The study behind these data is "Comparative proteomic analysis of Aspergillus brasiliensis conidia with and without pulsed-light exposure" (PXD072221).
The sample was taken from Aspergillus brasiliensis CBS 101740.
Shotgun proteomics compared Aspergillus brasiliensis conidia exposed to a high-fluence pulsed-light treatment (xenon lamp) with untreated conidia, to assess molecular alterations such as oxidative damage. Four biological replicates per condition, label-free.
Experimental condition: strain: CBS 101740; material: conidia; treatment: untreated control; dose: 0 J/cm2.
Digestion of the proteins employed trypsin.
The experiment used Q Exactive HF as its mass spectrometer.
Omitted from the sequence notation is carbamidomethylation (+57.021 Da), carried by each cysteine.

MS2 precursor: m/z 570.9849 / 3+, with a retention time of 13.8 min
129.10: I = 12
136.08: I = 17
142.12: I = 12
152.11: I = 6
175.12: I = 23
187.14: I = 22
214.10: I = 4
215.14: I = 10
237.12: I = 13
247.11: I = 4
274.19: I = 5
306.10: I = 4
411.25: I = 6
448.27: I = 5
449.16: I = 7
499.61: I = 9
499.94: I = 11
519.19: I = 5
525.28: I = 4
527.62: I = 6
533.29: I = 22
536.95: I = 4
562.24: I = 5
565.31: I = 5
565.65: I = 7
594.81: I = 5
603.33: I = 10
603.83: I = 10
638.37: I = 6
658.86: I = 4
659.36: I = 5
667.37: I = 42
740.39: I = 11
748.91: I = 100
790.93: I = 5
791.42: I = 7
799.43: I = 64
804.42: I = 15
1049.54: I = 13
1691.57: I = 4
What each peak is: 175.12 = y1, 274.19 = y2, 411.25 = y3, 638.37 = y5, 1049.54 = y9, 525.28 = y9²⁺, 603.33 = y10²⁺, 667.37 = y11²⁺, 748.91 = y12²⁺, 499.61 = y12³⁺, 799.43 = y13²⁺, 533.29 = y13³⁺, 215.14 = b2, 594.81 = y10-NH3²⁺, 658.86 = y11-NH3²⁺, 740.39 = y12-NH3²⁺, 187.14 = a2, 565.31 = precursor-NH3³⁺, 448.27 = int(YKR), 136.08 = Imm-Y, 499.94 = y12³⁺ isotope, 565.65 = precursor-NH3³⁺ isotope, 603.83 = y10²⁺ isotope, 659.36 = y11-NH3²⁺ isotope
Top candidate: LTYKRPGQENIHVR - almost certain, 99%
Molecular formula: C75H123N25O21 | Calculated monoisotopic mass: 1709.9325 Da | Explained intensity: 79% | Bond coverage: 9 of 13 | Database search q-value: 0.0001 | Source protein: Xylulose 5-phosphate/Fructose 6-phosphate phosphoketolase N-terminal domain-containing protein (ASPBRDRAFT_137379, A0A1L9U589) | Residues: 719-732 | Species: Aspergillus brasiliensis